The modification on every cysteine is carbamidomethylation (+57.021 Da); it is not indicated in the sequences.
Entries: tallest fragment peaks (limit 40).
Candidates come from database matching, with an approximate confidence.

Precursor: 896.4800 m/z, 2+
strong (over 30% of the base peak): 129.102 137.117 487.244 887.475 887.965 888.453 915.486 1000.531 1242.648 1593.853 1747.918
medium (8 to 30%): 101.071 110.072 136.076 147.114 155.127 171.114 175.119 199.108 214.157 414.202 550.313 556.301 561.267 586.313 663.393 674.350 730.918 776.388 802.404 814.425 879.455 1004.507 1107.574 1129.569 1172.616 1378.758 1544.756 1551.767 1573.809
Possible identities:
- TPSQK(+8)LESVEVVSNMK(+8) [0.99]
Modified residues: a heavy SILAC label on K5 and a heavy SILAC label on K16 | Elemental formula: C63[13C]12H130N16[15N]4O27S | Theoretical neutral mass: 1790.9419 Da | Precursor mass error: +2.0 ppm | Share of listed intensity explained: 50% | Backbone bonds with an ion: 10 of 15 | Source protein: Marker of proliferation Ki-67 (MKI67, A0A8V0XI12) | Residues: 1067-1082
Labelled peaks:
155.127: y1
487.244: y4
586.313: y5
814.425: y7
1000.531: y9
1129.569: y10
1242.648: y11
1378.758: y12
1593.853: y14
199.108: b2
414.202: b4
550.313: b5
663.393: b6
1107.574: b10
137.117: y1-H2O
171.114: a2
887.475: precursor-H2O 2+
887.965: precursor-NH3 2+
101.071: Q immonium

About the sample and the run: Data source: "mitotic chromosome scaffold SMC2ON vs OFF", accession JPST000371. Derived from Gallus gallus. The study compares the protein composition of mitotic chromosome scaffolds from chicken cells with the condensin subunit SMC2 switched on or off. It uses SILAC labelling so that both conditions are mixed and quantified within the same runs. Recorded for this sample: material: mitotic chromosome scaffold; silac mix: SMC2 on versus SMC2 off. Enzymatic digestion was performed using trypsin. The experiment used LTQ Orbitrap Velos as its mass spectrometer.